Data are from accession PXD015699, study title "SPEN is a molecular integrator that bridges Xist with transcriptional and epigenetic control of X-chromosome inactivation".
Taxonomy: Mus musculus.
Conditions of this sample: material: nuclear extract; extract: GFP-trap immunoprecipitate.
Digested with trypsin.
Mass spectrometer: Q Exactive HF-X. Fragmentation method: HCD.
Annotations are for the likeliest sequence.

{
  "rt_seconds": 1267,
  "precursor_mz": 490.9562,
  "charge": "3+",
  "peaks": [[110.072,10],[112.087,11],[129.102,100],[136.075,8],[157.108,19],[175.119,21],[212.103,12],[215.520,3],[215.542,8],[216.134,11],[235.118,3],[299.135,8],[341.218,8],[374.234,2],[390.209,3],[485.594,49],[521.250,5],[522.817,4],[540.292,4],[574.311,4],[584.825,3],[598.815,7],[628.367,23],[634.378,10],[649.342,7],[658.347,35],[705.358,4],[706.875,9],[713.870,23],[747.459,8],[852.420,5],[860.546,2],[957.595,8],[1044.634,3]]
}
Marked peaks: y3 +PPK 341.218, y5 +HR 634.378, y6 +L 747.459, y6++ 374.234, y7 +I 860.546, y8 +P 957.595, y9 +S 1044.634, y9++ 522.817, y11++ +PN 628.367, b2 +SK 216.134, y1-H2O 129.102, int(PNS) 299.135, imm H 110.072, imm R-NH3 112.087
Best hit: SKPNSPILHRPPK
Probability: 99%
Modified residues: none | Calculated monoisotopic mass: 1469.8467 Da | Precursor error: +0.1 ppm | Explained intensity: 47% | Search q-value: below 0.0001 | Protein match: NAD-dependent protein deacylase sirtuin-6 (Sirt6, P59941) | Taxon: Mus musculus | Observed mass: 1469.847 Da | Residues whose order the peaks leave open: S1-K2, P3-N4, H9-R10, P11-K13